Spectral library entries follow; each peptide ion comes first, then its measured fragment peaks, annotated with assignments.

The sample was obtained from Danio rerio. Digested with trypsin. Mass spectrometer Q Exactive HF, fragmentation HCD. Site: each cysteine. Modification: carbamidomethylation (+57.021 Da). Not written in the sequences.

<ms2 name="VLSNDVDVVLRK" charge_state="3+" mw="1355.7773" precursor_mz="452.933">
<x>153.515 173.129 185.165 213.159 216.372 252.057 277.807 303.216 303.971 317.108 365.571 416.299 515.366 529.814 572.820 614.431 629.360 704.398 729.465 772.568 828.535 829.524 943.557</x>
<int>7 12 45 10 100 11 9 10 14 15 8 13 24 8 41 12 9 8 39 9 22 11 11</int>
<ion>"" "" "a2" "b2" "" "" "" "y2" "" "internal-SND" "" "y3" "y4" "" "y10++" "y5" "y11++" "" "y6" "" "y7" "" "y8"</ion>
</ms2>
Reliability: very strong

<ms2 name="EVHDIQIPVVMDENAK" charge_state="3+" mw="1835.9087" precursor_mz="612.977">
<x>147.114 169.134 178.152 197.129 197.165 233.165 303.979 481.207 529.302 576.263 594.287 690.388 700.355 707.301 722.345 806.370 835.431 866.362 905.440 965.424 999.501 1002.489</x>
<int>24 55 19 36 54 21 100 23 23 44 28 46 27 28 81 94 59 30 25 30 33 68</int>
<ion>"y1" "internal-PV-CO" "" "internal-PV" "" "" "" "b4" "" "y5" "b5" "" "" "y6" "b6" "y7" "b7" "" "y8" "" "" "y9"</ion>
</ms2>
Reliability: very strong

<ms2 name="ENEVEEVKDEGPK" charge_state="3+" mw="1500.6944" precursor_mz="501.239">
<x>147.112 173.128 175.119 183.113 201.124 209.055 215.139 221.092 223.155 226.082 229.116 244.093 251.150 261.155 272.088 279.196 290.099 299.084 301.188 303.991 336.711 346.224 355.125 358.201 386.713 391.160 392.711 394.221 403.205 409.172 430.229 442.228 490.263 492.730 506.754 515.756 520.750 545.255 550.274 565.287 592.320 620.805 629.807 630.319 648.332 649.332 673.355 689.116 708.355 709.353 713.338 715.393 751.396 760.386 772.420 780.371 781.372 787.470 789.386 802.432 828.367 837.401 838.397 889.459</x>
<int>33 33 35 18 31 25 17 36 69 35 18 18 63 37 23 26 22 18 25 86 27 20 26 24 19 70 25 23 59 38 26 39 23 20 94 86 17 19 60 45 19 34 21 35 43 56 29 24 27 36 34 35 44 22 27 28 46 23 19 27 39 20 100 27</int>
<ion>"y1" "" "" "" "" "" "" "" "" "b2-H2O" "" "b2" "" "" "" "" "" "" "y3" "" "" "" "b3-H2O" "" "y7++" "" "" "" "" "" "y4" "y8-H2O++" "" "" "y9-H2O++" "y9++" "" "y5" "" "y10++" "" "y11-H2O++" "y11++" "" "" "" "y6" "" "" "" "" "" "" "" "y7" "" "" "" "" "" "" "" "" ""</ion>
</ms2>
Reliability: very strong